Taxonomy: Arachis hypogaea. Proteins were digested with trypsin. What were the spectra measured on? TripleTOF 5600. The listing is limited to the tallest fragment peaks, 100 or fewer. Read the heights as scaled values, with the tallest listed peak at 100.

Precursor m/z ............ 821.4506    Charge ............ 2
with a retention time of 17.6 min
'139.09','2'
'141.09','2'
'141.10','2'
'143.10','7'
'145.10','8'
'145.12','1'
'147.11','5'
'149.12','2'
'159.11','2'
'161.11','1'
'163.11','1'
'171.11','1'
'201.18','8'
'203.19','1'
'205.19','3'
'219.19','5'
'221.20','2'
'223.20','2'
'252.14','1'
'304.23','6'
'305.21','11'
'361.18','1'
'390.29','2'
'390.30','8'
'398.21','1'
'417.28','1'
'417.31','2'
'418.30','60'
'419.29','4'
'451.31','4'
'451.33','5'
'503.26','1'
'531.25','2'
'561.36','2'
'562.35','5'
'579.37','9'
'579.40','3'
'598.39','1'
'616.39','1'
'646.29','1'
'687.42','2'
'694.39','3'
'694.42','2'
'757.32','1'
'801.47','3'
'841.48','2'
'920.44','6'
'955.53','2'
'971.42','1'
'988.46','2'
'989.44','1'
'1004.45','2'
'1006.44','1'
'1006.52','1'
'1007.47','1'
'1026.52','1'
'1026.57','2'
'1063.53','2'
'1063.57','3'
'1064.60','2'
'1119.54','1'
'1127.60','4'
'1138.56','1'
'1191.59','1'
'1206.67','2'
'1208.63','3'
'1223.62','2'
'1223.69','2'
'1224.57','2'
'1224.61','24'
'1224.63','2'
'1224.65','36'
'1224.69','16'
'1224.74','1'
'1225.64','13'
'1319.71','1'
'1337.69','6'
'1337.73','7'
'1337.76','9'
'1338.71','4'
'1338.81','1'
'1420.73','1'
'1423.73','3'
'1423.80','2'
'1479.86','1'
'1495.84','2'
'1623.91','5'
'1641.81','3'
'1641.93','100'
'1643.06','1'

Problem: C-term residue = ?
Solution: It is lysine (K).

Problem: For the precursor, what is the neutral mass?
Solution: Take the m/z, subtract 1.00728, multiply what remains by 2, and you get 1640.887 Da.

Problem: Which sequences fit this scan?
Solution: [iTRAQ8plex]-LPTANFDQK[iTRAQ8plex] (0.99)

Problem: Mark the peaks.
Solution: 418.30 = b(1); 1224.65 = y(8); 305.21 = cleaved tag; 579.37 = y(2); 390.30 = a(1); 562.35 = y(2)-NH3; 451.31 = y(1); 1127.60 = y(7); 1063.57 = b(7); 801.47 = b(5); 955.53 = y(5); 841.48 = y(4); 1026.57 = y(6); 694.42 = y(3); 1206.67 = y(8)-H2O; 687.42 = b(4); 561.36 = y(2)-H2O; 531.25 = int(PTANF); 616.39 = b(3); 598.39 = b(3)-H2O

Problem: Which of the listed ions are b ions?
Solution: b1, b3, b4, b5 and b7.

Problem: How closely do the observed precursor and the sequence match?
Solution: Theoretical m/z 821.4746; mass error -29.3 ppm.

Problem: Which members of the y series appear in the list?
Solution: y1, y2, y3, y4, y5, y6, y7 and y8.

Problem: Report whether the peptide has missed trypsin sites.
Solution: No missed sites.